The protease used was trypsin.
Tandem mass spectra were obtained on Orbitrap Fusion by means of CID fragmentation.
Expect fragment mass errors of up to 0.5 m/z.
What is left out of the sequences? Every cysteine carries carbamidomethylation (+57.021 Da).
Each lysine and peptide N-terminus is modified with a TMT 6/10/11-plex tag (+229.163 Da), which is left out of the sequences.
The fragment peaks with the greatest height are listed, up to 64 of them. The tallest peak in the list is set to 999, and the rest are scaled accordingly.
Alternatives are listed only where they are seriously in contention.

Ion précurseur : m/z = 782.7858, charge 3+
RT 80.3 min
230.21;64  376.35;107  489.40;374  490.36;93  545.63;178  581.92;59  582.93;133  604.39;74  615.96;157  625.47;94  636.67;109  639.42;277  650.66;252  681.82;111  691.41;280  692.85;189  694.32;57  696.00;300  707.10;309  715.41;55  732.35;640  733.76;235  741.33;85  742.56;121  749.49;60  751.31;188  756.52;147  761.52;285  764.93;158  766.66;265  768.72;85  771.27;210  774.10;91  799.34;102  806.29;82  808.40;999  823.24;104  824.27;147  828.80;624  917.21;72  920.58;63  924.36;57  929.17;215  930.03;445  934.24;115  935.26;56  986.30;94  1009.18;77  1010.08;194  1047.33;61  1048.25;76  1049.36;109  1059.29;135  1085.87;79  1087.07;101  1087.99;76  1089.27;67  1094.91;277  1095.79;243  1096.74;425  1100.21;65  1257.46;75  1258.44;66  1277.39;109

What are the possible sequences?
VSNSDKPLIQDSDLK - firm, 99%

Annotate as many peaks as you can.
ion	m/z
y1 +K	376.35
y2 +L	489.40
y3 +D	604.39
y4 +S	691.41
y5 +D	806.29
y10^2	808.40
b5	732.35
b6^2 +K	545.63
b8^2 +PL	650.66
b9^2 +I	707.10
b10^2 +Q	771.27
b11^2 +D	828.80
b14^2 +SDL	986.30
b5-NH3	715.41
b13-H2O^2	920.58
y2 iso1	490.36